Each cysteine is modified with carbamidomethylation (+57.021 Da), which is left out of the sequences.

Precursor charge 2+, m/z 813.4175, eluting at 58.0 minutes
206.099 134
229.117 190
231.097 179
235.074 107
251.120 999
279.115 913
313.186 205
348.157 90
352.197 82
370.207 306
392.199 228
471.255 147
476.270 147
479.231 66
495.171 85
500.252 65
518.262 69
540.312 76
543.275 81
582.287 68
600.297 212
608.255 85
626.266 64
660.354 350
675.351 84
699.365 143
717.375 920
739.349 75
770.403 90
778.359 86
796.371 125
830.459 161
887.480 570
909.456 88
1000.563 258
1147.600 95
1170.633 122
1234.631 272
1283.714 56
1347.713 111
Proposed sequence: MFLSM(+15.99)LGIGPSKTEV
How sure: secure, 99%
Calculated mass: 1624.8205 Da; Error: -0.0 ppm; Intensity explained: 87%; Bonds covered: 9 of 14; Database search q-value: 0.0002; From protein: Uncharacterized protein (MSMEI_5730, I7GFU6); Location: 40-54; Order not shown by the fragments: M1-F2, P10-S11, K12-V15
Peak assignments:
251.12 a2
717.38 y7
279.12 b2
887.48 y9
660.35 y6
370.21 int. GPSK
1234.63 y12
1000.56 y10
392.20 b3
313.19 int. PSK
229.12 y2-H2O
231.10 int. TE
830.46 y8
476.27 y4
699.37 y7-H2O
796.37 b7
1170.63 y12-CH4SO
1347.71 y13
235.07 int. SM(+15.99)
1147.60 y11
348.16 int. LSM(+15.99)
909.46 b8
778.36 b7-H2O
608.26 b5-H2O
675.35 b6-CH4SO
543.28 int. PSKTE
739.35 b6
479.23 b4
626.27 b5
1283.71 y13-CH4SO

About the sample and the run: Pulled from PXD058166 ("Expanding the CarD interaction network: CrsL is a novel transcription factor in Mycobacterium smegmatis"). The sample originates from Mycolicibacterium smegmatis. Conditions of this sample: material: cells; genotype: CarD-FLAG; treatment: anhydrotetracycline induction; dose: 1 ng/mL anhydrotetracycline; time: exponential phase (6 h); medium: Middlebrook 7H9 with 0.2% glycerol and 0.05% Tween 80; extract: anti-FLAG immunoprecipitation eluate. The peptides come from proteins digested with trypsin. These are HCD spectra acquired on Orbitrap Fusion Lumos.